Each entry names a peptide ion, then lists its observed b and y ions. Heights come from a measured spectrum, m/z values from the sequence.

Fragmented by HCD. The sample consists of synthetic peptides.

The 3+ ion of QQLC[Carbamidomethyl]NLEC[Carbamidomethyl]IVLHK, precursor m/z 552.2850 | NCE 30
147.1128 <270> [y1]
248.6657 <20> [y4^2]
257.1244 <130> [b2]
284.1717 <460> [y2]
305.2078 <20> [y5^2]
370.2085 <110> [b3]
385.2231 <230> [y6^2]
397.2558 <360> [y3]
449.7444 <50> [y7^2]
496.3242 <509> [y4]
506.2864 <160> [y8^2]
530.2391 <90> [b4]
563.3079 <210> [y9^2]
609.4083 <280> [y5]
643.3232 <709> [y10^2]
644.2820 <320> [b5]
699.8652 <300> [y11^2]
754.8710 <20> [b12^2]
757.3661 <80> [b6]
769.4389 <999> [y6]
886.4088 <100> [b7]
898.4815 <589> [y7]
1011.5656 <60> [y8]
1125.6085 <120> [y9]

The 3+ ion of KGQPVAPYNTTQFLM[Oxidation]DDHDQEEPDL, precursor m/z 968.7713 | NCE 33
132.1019 <20> [y1]
186.1237 <10> [b2]
247.1288 <170> [y2]
314.1823 <150> [b3]
344.1816 <999> [y3]
411.2350 <20> [b4]
473.2242 <20> [y4]
510.3035 <120> [b5]
528.7773 <40> [b10^2]
579.3011 <10> [b11^2]
581.3406 <320> [b6]
678.3933 <10> [b7]
716.8646 <20> [b13^2]
841.4567 <60> [b8]
955.4996 <40> [b9]
1030.4807 <10> [b18^2]
1087.9943 <30> [b19^2]
1152.0236 <10> [b20^2]
1157.5950 <20> [b11]
1216.5448 <30> [b21^2]
1281.0660 <30> [b22^2]
1285.6536 <10> [b12]

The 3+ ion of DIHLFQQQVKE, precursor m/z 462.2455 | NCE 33
148.0604 <220> [y1]
229.1183 <70> [b2]
276.1554 <579> [y2]
313.6685 <20> [b5^2]
366.1772 <999> [b3]
375.2238 <280> [y3]
377.6978 <90> [b6^2]
380.2034 <40> [y6^2]
441.7271 <20> [b7^2]
479.2613 <679> [b4]
503.2824 <120> [y4]
626.3297 <340> [b5]
631.3409 <80> [y5]
754.3882 <140> [b6]
882.4468 <40> [b7]
1010.5054 <10> [b8]

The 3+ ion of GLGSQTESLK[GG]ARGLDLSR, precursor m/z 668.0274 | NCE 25
171.1128 <130> [b2]
175.1190 <20> [y1]
228.1343 <70> [b3]
315.1663 <50> [b4]
375.2350 <70> [y3]
408.7379 <10> [y7^2]
443.2249 <40> [b5]
444.2565 <60> [y8^2]
544.2725 <20> [b6]
565.3254 <90> [y9^2]
621.8675 <70> [y10^2]
660.3675 <20> [y6]
665.3835 <360> [y11^2]
673.3151 <10> [b7]
729.9048 <430> [y12^2]
780.4286 <999> [y13^2]
814.4235 <30> [b15^2]
844.4579 <440> [y14^2]
887.9739 <210> [y15^2]
916.4847 <909> [y16^2]

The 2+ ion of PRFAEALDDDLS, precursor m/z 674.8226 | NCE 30
106.0499 <40> [y1]
219.1339 <140> [y2]
254.1611 <60> [b2]
336.6768 <70> [b6^2]
393.2189 <50> [b7^2]
401.2296 <20> [b3]
450.7323 <220> [b8^2]
472.2667 <80> [b4]
508.2458 <200> [b9^2]
565.7593 <929> [b10^2]
601.3093 <210> [b5]
622.3013 <40> [b11^2]
672.3464 <360> [b6]
785.4304 <300> [b7]
900.4574 <140> [b8]
1015.4843 <120> [b9]
1130.5112 <999> [b10]
1243.5953 <30> [b11]

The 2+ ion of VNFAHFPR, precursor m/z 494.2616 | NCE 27
175.1190 <70> [y1]
214.1186 <769> [b2]
272.1717 <360> [y2]
278.6532 <230> [y4^2]
314.1717 <100> [y5^2]
361.1870 <290> [b3]
387.7059 <689> [y6^2]
419.2401 <470> [y3]
432.2242 <70> [b4]
444.7274 <999> [y7^2]
556.2991 <829> [y4]
569.2831 <140> [b5]
627.3362 <699> [y5]
716.3515 <130> [b6]
774.4045 <799> [y6]
888.4475 <220> [y7]

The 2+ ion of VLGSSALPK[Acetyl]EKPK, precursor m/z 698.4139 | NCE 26
213.1598 <240> [b2]
244.1656 <90> [y2]
270.1812 <50> [b3]
372.2605 <70> [y3]
515.2824 <90> [b6]
592.3377 <609> [y11^2]
628.3665 <100> [b7]
648.8797 <450> [y12^2]
768.4614 <999> [y6]
881.5455 <260> [y7]
952.5826 <180> [y8]
1039.6146 <170> [y9]
1126.6466 <70> [y10]
1183.6681 <629> [y11]

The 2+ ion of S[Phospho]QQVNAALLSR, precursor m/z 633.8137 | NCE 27
175.1190 <100> [y1]
262.1510 <170> [y2]
296.0642 <50> [b2]
375.2350 <160> [y3]
424.1228 <170> [b3]
486.2853 <60> [y9^2]
488.3191 <170> [y4]
523.1912 <50> [b4]
559.3562 <220> [y5]
630.3933 <190> [y6]
744.4363 <879> [y7]
843.5047 <999> [y8]
971.5632 <360> [y9]
1005.4765 <30> [b9]

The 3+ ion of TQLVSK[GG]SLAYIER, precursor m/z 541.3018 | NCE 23
175.1190 <40> [y1]
230.1135 <609> [b2]
290.6581 <60> [y4^2]
304.1616 <70> [y2]
326.1767 <30> [y5^2]
343.1976 <250> [b3]
382.7187 <40> [y6^2]
386.2216 <30> [b6^2]
417.2456 <180> [y3]
426.2347 <30> [y7^2]
429.7376 <40> [b7^2]
442.2660 <190> [b4]
486.2797 <90> [b8^2]
521.7982 <80> [b9^2]
529.2980 <40> [b5]
547.3036 <70> [y8^2]
580.3090 <559> [y4]
590.8196 <370> [y9^2]
603.3299 <40> [b10^2]
640.3539 <390> [y10^2]
651.3461 <729> [y5]
696.8959 <999> [y11^2]
760.9252 <20> [y12^2]
764.4301 <130> [y6]
851.4622 <200> [y7]
858.4680 <40> [b7]
971.5520 <20> [b8]
1042.5891 <40> [b9]
1180.6321 <30> [y9]

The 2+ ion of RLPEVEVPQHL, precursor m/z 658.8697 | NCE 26
269.1608 <839> [y2]
270.1924 <50> [b2]
362.7030 <20> [b6^2]
397.2194 <30> [y3]
412.2372 <30> [b7^2]
460.7636 <10> [b8^2]
494.2722 <629> [y4]
496.2878 <50> [b4]
524.7929 <10> [b9^2]
593.3224 <999> [b10^2]
595.3562 <50> [b5]
722.3832 <30> [y6]
724.3988 <240> [b6]
823.4672 <799> [b7]
920.5200 <30> [b8]
1047.5470 <30> [y9]
1048.5786 <719> [b9]
1160.6310 <10> [y10]

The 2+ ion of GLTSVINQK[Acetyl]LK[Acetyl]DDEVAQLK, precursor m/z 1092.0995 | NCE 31
147.1128 <100> [y1]
171.1128 <130> [b2]
260.1969 <380> [y2]
272.1605 <320> [b3]
359.1925 <60> [b4]
388.2554 <420> [y3]
458.2609 <330> [b5]
459.2926 <769> [y4]
558.3610 <320> [y5]
687.4036 <320> [y6]
802.4305 <410> [y7]
813.4227 <230> [b14^2]
917.4575 <669> [y8]
1087.5630 <829> [y9]
1200.6471 <999> [y10]
1370.7526 <639> [y11]
1498.8112 <110> [y12]
1612.8541 <599> [y13]
1725.9381 <280> [y14]

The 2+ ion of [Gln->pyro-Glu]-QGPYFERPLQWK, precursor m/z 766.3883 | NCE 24
147.1128 <390> [y1]
266.1135 <120> [b3]
333.1921 <999> [y2]
414.2480 <70> [y6^2]
429.1768 <230> [b4]
461.2507 <170> [y3]
478.7693 <50> [y7^2]
552.3035 <200> [y8^2]
576.2453 <200> [b5]
600.2958 <50> [b10^2]
671.3875 <320> [y5]
682.3615 <100> [y10^2]
693.3355 <90> [b11^2]
705.2878 <70> [b6]
827.4886 <300> [y6]
861.3890 <280> [b7]
956.5312 <210> [y7]
1071.5258 <230> [b9]
1103.5996 <80> [y8]
1199.5844 <799> [b10]
1385.6637 <310> [b11]

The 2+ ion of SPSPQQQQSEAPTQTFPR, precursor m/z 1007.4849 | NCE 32
185.0921 <190> [b2]
272.1717 <460> [y2]
419.2401 <90> [y3]
497.2354 <60> [b5]
520.2878 <210> [y4]
625.2940 <90> [b6]
846.4468 <999> [y7]
871.9265 <599> [y15^2]
881.4112 <90> [b8]
917.4839 <609> [y8]
1046.5265 <200> [y9]
1133.5586 <679> [y10]
1261.6172 <519> [y11]
1389.6757 <310> [y12]
1517.7343 <300> [y13]

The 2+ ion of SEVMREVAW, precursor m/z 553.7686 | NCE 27
205.0972 <689> [y1]
217.0819 <400> [b2]
276.1343 <380> [y2]
316.1503 <70> [b3]
366.6709 <30> [b6^2]
416.2051 <20> [b7^2]
445.7313 <40> [y7^2]
451.7237 <10> [b8^2]
603.2919 <30> [b5]
660.3464 <100> [y5]
732.3345 <130> [b6]
791.3868 <320> [y6]
831.4029 <509> [b7]
890.4553 <509> [y7]
902.4400 <999> [b8]